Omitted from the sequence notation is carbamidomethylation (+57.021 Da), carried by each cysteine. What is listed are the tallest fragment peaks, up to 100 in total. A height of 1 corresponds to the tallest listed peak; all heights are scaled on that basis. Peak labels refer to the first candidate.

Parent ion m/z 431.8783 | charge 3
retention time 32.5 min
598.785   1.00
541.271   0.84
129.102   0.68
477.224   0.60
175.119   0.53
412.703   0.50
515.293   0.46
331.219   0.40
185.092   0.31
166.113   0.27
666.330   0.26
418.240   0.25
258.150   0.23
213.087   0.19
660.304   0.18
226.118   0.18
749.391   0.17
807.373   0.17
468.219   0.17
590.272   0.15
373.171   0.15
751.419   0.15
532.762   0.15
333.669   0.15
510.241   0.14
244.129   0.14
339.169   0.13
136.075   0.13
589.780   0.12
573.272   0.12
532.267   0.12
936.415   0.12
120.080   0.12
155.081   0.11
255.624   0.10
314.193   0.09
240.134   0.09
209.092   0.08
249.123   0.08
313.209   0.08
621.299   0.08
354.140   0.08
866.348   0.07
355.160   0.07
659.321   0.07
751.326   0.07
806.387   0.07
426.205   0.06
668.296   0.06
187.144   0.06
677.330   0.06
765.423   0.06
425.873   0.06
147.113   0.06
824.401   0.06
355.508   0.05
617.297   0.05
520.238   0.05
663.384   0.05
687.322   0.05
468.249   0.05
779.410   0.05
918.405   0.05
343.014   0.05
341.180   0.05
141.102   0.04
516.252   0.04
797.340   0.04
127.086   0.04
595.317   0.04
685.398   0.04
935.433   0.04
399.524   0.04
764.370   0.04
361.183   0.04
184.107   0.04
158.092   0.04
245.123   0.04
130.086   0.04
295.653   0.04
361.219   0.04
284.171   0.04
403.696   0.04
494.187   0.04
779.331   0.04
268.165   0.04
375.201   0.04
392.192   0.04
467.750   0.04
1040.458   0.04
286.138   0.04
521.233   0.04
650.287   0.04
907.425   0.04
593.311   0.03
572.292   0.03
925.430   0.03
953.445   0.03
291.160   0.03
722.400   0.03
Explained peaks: 175.119 = y1, 331.219 = y2, 166.113 = y2²⁺, 295.653 = y5²⁺, 677.330 = y6, 339.169 = y6²⁺, 824.401 = y7, 412.703 = y7²⁺, 953.445 = y8, 477.224 = y8²⁺, 541.271 = y9²⁺, 361.183 = y9³⁺, 598.785 = y10²⁺, 399.524 = y10³⁺, 213.087 = b2, 341.180 = b3, 617.297 = b5, 158.092 = y1-NH3, 313.209 = y2-H2O, 314.193 = y2-NH3, 516.252 = y4-NH3, 572.292 = y5-H2O, 573.272 = y5-NH3, 659.321 = y6-H2O, 660.304 = y6-NH3, 806.387 = y7-H2O, 807.373 = y7-NH3, 403.696 = y7-H2O²⁺, 935.433 = y8-H2O, 936.415 = y8-NH3, 468.219 = y8-H2O²⁺, 532.267 = y9-H2O²⁺, 532.762 = y9-NH3²⁺, 589.780 = y10-H2O²⁺, 590.272 = y10-NH3²⁺, 185.092 = a2, 425.873 = precursor-H2O³⁺, 426.205 = precursor-NH3³⁺, 244.129 = internal-DK, 355.160 = internal-DKE-H2O, 373.171 = internal-DKE, 520.238 = internal-DKEF, 120.080 = Imm-F
Potential peptides:
1. PDKEFSGSDRR [99%]
PTMs: none; Molecular formula: C53H84N18O20; Calculated mass: 1292.6109 Da; Explained intensity: 60%; Backbone bonds with an ion: 8 of 10; Organism: Homo sapiens; Precursor neutral mass: 1292.613 Da; Order taken from the database: G7-D9

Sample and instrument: The origin of the sample is Homo sapiens. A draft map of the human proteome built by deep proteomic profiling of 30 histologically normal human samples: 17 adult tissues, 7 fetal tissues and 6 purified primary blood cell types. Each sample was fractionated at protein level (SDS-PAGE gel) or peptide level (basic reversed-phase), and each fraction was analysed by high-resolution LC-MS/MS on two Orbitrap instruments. Experimental condition: clinical group: histologically normal; time: fetal; material: liver; extract: basic reversed-phase peptide fractionation; method: basic reversed-phase fractionation, LTQ Orbitrap Elite; fraction: 20. MS2 fragmentation method: HCD.